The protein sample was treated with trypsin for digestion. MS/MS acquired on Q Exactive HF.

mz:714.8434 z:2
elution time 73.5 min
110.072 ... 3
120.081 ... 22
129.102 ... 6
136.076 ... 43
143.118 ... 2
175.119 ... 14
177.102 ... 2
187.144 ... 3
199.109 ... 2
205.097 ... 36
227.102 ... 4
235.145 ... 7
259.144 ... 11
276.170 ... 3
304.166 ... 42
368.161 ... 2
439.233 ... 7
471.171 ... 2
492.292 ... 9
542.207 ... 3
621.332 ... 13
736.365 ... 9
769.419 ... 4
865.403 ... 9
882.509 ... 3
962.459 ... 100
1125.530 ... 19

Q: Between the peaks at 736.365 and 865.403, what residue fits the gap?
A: The separation is 129.038, consistent with glutamate (E) at residue mass 129.043.

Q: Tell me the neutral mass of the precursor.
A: M = (m/z − 1.00728) × 2 = 1427.672 Da.

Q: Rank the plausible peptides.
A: FGVYPEDEAVFR 99%

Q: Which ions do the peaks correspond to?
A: 175.12 [y1] | 492.29 [y4] | 621.33 [y5] | 736.37 [y6] | 865.40 [y7] | 962.46 [y8] | 1125.53 [y9] | 205.10 [b2] | 304.17 [b3] | 177.10 [a2] | 276.17 [a3] | 199.11 [PE-CO internal] | 227.10 [PE internal] | 471.17 [PEDE internal] | 542.21 [PEDEA internal] | 120.08 [immonium F] | 136.08 [immonium Y]

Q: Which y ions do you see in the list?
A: y1, y4, y5, y6, y7, y8 and y9.

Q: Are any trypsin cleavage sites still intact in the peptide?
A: No missed sites.